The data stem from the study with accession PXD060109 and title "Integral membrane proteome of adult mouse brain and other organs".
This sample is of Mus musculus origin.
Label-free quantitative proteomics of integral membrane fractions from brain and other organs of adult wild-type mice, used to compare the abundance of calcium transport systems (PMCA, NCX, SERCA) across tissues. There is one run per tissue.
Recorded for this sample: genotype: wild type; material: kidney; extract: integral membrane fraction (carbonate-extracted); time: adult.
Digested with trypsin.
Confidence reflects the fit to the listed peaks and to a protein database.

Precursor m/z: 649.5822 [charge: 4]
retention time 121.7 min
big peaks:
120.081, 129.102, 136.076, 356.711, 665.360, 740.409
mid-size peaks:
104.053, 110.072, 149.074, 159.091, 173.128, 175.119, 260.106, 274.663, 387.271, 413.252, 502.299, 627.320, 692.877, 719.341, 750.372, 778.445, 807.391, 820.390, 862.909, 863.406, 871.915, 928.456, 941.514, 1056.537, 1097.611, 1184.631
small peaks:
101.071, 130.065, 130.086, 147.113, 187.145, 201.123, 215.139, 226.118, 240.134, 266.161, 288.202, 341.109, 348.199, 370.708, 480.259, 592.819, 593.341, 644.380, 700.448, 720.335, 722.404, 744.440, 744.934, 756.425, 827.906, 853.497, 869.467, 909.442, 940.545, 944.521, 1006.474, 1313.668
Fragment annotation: y1 +R 175.119, y2 +L 288.202, y3 +V 387.271, y4 +D 502.299, y5 +Y 665.360, y6 +L 778.445, y7 +Y 941.514, y8 +D 1056.537, y9 +K 1184.631, y9²⁺ 592.819, y10 +E 1313.668, y12²⁺ +DA 750.372, y13²⁺ +N 807.391, y14²⁺ +E 871.915, y15²⁺ +I 928.456, b2 +HK 266.161, b4 +VD 480.259, b5 +F 627.320, b6 +L 740.409, b6²⁺ 370.708, b7 +I 853.497, b14²⁺ 827.906, b15²⁺ +Y 909.442, y14-H2O²⁺ 862.909, y14-NH3²⁺ 863.406, b3-NH3 348.199, b6-H2O 722.404, immonium H 110.072, immonium F 120.081, immonium Y 136.076
Best match: HKVDFLIENDAEKDYLYDVLR, near certain, 99%
Modified residues: none
Theoretical neutral mass: 2594.3017 Da
Precursor error: -0.8 ppm
Backbone bonds with an ion: 17 of 20
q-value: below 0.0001